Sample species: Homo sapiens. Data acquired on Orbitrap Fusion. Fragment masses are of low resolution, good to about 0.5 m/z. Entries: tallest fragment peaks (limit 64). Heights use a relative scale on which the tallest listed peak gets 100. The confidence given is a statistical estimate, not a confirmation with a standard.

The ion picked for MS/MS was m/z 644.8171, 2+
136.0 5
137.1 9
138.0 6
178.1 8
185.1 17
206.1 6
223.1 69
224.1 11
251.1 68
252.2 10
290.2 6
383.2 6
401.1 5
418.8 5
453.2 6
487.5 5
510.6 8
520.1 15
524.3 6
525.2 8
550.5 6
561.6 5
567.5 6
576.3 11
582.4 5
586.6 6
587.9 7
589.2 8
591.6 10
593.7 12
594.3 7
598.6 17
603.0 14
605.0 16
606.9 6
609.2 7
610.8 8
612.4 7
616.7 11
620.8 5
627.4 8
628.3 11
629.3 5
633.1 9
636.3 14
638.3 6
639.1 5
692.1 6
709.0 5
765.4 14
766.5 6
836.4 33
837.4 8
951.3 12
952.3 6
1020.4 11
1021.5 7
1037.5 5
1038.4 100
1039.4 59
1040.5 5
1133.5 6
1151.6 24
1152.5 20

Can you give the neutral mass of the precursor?
1287.620 Da = 2 × (m/z − 1.00728).

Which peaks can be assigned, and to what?
  185.1 y1
  401.1 y3
  628.3 y5
  765.4 y6
  836.4 y7
  418.8 y7++
  951.3 y8
  1038.4 y9
  1151.6 y10
  576.3 y10++
  251.1 b2
  453.2 b4
  524.3 b5
  1020.4 y9-H2O
  1133.5 y10-H2O
  223.1 a2
  629.3 y5 13C
  766.5 y6 13C
  837.4 y7 13C
  952.3 y8 13C
  1039.4 y9 13C
  1152.5 y10 13C

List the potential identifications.
HLSDAHNISER[Label:13C(6)15N(4)] [99%]

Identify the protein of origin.
Zinc finger protein 131 (ZNF131, P52739), residues 438 to 448.